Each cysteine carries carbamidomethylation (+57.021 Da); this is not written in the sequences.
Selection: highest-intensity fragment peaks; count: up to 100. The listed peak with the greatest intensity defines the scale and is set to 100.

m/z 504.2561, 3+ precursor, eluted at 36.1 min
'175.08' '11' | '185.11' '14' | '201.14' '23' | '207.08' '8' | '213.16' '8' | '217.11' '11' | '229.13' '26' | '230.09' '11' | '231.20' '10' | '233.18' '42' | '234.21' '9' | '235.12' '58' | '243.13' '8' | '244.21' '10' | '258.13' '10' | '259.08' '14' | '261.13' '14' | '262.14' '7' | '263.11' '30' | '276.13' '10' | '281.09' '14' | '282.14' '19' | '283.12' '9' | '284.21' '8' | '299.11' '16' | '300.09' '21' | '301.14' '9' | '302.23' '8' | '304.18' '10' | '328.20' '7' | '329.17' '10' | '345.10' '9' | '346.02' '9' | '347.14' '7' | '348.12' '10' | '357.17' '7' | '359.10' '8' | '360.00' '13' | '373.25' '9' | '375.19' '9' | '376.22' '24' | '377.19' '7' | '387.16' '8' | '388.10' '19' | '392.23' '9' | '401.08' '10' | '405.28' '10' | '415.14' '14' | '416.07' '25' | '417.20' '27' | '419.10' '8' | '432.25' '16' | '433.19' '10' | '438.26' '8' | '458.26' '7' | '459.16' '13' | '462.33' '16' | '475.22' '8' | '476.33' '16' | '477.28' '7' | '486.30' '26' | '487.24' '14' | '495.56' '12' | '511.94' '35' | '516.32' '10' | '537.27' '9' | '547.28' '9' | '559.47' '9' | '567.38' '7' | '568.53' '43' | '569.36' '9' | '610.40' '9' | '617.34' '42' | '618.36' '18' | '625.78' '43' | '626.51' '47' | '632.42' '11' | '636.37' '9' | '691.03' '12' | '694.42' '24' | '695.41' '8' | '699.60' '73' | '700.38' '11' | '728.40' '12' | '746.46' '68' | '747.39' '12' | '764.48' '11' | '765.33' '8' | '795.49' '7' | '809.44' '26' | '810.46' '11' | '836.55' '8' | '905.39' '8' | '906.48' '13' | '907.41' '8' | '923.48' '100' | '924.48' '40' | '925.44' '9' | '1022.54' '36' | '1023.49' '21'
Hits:
1. IFDLVNDFDREK (confidence 0.99)
Mods: none | Molecular formula: C68H103N17O22 | Calculated mass: 1509.7464 Da | Error: +0.1 ppm | Bond coverage: 10 of 11 | Neutral mass: 1509.746 Da
Matched peaks: a2 (233.18), b2 (261.13), y2 (276.13), b3 (376.22), b3 isotope (377.19), y6++ (405.28), y3 (432.25), y7++ (462.33), y8++ (511.94), y4 (547.28), y9++ (568.53), y10++ (625.78), y5 (694.42), y5 isotope (695.41), y11++ (699.60), y6 (809.44), y6 isotope (810.46), y7-H2O (905.39), y7 (923.48), y7 isotope (924.48), y8 (1022.54), y8 isotope (1023.49)

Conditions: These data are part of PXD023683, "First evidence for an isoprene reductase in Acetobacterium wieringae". Conditions of this sample: organism: enrichment culture (Acetobacterium wieringae and Comamonas sp.); material: cells; medium: H2/bicarbonate minimal medium; treatment: isoprene; time: 10 days. enzyme=trypsin. The measurements used Orbitrap Fusion Lumos as the mass spectrometer and HCD for fragmentation. Low-resolution MS/MS; allow 0.5 m/z on fragment masses.